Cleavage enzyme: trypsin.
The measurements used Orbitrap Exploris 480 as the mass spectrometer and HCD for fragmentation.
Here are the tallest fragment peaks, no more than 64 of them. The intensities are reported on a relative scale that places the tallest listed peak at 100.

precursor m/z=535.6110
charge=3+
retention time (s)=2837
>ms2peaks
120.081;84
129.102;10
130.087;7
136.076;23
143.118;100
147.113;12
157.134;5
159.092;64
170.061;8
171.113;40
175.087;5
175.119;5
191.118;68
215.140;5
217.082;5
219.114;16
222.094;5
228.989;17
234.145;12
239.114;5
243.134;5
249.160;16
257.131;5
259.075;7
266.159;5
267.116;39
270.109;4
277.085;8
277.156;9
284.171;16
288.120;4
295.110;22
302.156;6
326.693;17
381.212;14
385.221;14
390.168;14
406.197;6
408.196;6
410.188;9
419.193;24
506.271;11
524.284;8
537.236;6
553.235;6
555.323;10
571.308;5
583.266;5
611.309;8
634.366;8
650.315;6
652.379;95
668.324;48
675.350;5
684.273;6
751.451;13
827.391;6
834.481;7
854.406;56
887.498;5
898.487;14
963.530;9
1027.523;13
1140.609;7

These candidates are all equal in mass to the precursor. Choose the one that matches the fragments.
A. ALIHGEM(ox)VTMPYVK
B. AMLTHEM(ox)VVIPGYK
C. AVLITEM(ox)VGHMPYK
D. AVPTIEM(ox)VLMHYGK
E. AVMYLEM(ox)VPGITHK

Answer E: AVMYLEM(ox)VPGITHK.

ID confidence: near certain, 99%
Marked peaks:
mz,ion
147.113,y1
284.171,y2
385.221,y3
555.323,y5
652.379,y6
326.693,y6++
751.451,y7
898.487,y8
1027.523,y9
1140.609,y10
171.113,b2
302.156,b3
129.102,y1-H2O
130.087,y1-NH3
266.159,y2-H2O
634.366,y6-H2O
834.481,y8-CH4SO
963.530,y9-CH4SO
143.118,a2
390.168,int. LEM(ox)
406.197,int. YLE
408.196,int. MYL
506.271,int. PGITH
537.236,int. MYLE
553.235,int. YLEM(ox)
136.076,Imm-Y